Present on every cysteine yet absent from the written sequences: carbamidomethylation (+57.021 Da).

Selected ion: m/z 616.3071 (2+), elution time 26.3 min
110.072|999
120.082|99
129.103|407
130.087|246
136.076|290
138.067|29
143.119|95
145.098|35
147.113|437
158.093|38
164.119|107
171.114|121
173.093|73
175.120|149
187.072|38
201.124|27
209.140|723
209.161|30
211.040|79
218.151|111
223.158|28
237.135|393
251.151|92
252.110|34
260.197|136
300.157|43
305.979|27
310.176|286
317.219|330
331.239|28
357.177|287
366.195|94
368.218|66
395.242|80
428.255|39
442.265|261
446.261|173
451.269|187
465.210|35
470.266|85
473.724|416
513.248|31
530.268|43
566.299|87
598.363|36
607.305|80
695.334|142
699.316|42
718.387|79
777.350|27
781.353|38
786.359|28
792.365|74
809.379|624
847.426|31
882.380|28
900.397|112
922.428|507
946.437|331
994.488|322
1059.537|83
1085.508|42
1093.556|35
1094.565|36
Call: ATLHNEDYIR [very strong, 99%]
Mass error: +0.3 ppm
Protein match: DNA ligase (ligA, Q180F3)
Residues: 349-358
Organism: Clostridioides difficile
Measured neutral mass: 1230.600 Da
Stretches of unproven order: A1-T2, Y8-I9
Ion assignments:
110.072: H immonium
809.379: y6
473.724: y7++
946.437: y7
136.076: Y immonium
451.269: y3
175.120: y1
695.334: y5
566.299: y4
1059.537: y8
607.305: precursor-H2O++
792.365: y6-NH3
173.093: b2
530.268: y8++
158.093: y1-NH3
781.353: b7
145.098: a2
465.210: y7-NH3++

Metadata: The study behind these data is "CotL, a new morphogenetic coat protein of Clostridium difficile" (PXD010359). The sample derives from Clostridioides difficile 630. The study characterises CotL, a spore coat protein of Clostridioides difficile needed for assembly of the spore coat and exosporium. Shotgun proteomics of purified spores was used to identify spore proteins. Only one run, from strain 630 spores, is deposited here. Sample details: strain: 630; material: spores; extract: total spore proteins, urea 8 M. The digesting enzyme was trypsin. Spectra were recorded on Q Exactive HF using HCD fragmentation.